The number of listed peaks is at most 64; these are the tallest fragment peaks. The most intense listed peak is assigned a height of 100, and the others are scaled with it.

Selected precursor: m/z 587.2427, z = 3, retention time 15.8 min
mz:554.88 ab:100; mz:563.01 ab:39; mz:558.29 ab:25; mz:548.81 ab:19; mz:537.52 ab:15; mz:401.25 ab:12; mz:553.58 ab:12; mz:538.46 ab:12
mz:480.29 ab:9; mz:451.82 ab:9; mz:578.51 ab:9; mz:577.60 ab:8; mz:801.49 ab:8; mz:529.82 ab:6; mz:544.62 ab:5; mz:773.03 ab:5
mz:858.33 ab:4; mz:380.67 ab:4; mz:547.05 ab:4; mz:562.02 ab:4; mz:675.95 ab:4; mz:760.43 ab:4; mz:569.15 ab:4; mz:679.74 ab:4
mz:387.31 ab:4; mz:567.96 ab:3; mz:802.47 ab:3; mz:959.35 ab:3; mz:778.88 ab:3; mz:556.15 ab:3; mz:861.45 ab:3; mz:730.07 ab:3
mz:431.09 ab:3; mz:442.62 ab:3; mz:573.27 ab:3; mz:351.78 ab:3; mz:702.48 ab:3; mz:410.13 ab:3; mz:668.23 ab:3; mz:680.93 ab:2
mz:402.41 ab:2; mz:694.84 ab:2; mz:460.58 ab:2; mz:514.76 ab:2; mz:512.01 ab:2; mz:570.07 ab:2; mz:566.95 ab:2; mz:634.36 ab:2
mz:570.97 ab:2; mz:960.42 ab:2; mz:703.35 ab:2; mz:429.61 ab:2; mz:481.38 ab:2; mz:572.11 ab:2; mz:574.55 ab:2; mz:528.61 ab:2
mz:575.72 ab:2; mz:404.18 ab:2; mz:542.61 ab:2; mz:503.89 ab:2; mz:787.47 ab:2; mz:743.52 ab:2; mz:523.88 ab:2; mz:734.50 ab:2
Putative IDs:
#1 SKGHYEVTGS(ph)DDEAGK - good, 90%
#2 SKGHYEVT(ph)GSDDEAGK - speculative, 5%
The doubt is over which residue is modified.
Elemental formula: C69H107N20O32P; Precursor error: -2.0 ppm; Bond coverage: 8 of 15; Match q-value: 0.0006
Marked peaks, assuming the first:
634.36	y6
858.33	y8 +GS(ph)
529.82	y10(2+) +VT
675.95	y12(2+) +YE
773.03	y14(2+) +GH
558.29	y15(3+) +K
573.27	b5
702.48	b6 +E
451.82	b8(2+) +VT
778.88	b14(2+)
760.43	y8-98
861.45	y9-98
514.76	b10-98(2+)
730.07	b14-98(2+)
401.25	b7(2+) or y7(2+)
480.29	y9(2+) or b9(2+)
801.49	b7 or y7
554.88	precursor-98(3+)

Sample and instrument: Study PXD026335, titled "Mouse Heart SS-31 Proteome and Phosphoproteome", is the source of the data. The sample originates from Mus musculus. Conditions of this sample: material: heart; extract: phosphopeptide enrichment (Fe-IMAC); method: LTQ Orbitrap Velos, CID ion trap MS/MS. Protease: trypsin. Fragmentation by CID. Fragments were measured at unit resolution, so match them within 0.5 m/z.